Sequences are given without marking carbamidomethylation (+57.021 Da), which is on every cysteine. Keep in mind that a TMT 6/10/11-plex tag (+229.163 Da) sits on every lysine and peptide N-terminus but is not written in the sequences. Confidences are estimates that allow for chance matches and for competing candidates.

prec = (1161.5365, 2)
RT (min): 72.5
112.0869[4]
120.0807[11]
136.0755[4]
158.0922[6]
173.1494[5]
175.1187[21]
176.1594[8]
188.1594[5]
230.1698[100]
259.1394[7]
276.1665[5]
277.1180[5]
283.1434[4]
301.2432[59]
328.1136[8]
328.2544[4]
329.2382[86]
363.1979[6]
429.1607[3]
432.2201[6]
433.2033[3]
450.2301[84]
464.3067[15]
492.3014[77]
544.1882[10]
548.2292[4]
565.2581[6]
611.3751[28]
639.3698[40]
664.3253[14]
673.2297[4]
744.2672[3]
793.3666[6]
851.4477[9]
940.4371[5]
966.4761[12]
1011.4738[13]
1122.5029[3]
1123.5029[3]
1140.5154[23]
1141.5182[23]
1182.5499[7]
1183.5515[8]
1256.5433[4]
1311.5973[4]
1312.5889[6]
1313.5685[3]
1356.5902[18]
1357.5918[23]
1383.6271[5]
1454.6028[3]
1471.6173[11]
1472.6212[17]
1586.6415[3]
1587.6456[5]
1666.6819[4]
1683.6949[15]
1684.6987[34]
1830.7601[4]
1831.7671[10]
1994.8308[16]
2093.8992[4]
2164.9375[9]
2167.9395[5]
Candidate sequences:
  VYFPDDTDEAFEVDSSTR (0.99)
Modified residues: only the fixed ones
Monoisotopic mass: 2321.0538 Da
Precursor error: +2.0 ppm
Matched intensity: 87%
Bonds covered: 16 of 17
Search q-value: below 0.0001
Neutral mass: 2321.058 Da
Order taken from the database: T7-D8
Marked peaks:
mz,ion
230.1698,tag ion
329.2382,b1
450.2301,y4
492.3014,b2
301.2432,a1
639.3698,b3
611.3751,a3
1357.5918,y12 isotope
1141.5182,y10 isotope
1140.5154,y10
175.1187,y1
1356.5902,y12
1472.6212,y13 isotope
1683.6949,y15
464.3067,a2
664.3253,y6
1011.4738,y9
966.4761,b6
120.0807,imm. F
1471.6173,y13
544.1882,internal PDDTD
851.4477,b5
328.1136,internal PDD
1183.5515,b8 isotope
1182.5499,b8
259.1394,y2-NH3
432.2201,y4-H2O
565.2581,y5
158.0922,y1-NH3
793.3666,y7
363.1979,y3
940.4371,y8
276.1665,y2
1587.6456,y14 isotope
277.1180,internal FE
673.2297,internal PDDTDE
112.0869,imm. R-NH3
1830.7601,y16
548.2292,y5-NH3
136.0755,imm. Y
1311.5973,b9
1666.6819,y15-NH3
433.2033,y4-NH3
1123.5029,y10-H2O isotope
429.1607,internal PDDT
1586.6415,y14
1454.6028,y13-NH3
1122.5029,y10-H2O

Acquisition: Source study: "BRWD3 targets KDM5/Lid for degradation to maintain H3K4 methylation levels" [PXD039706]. Derived from Drosophila melanogaster. Sample conditions: material: embryos; time: 18-24 h after egg laying; extract: anti-HA immunoprecipitation; mixed conditions: BRWD3-HA IP and Oregon-R control IP, 3 replicates each. The digest was prepared with trypsin. The peptide ions were fragmented by HCD; the mass spectrometer was Orbitrap Fusion.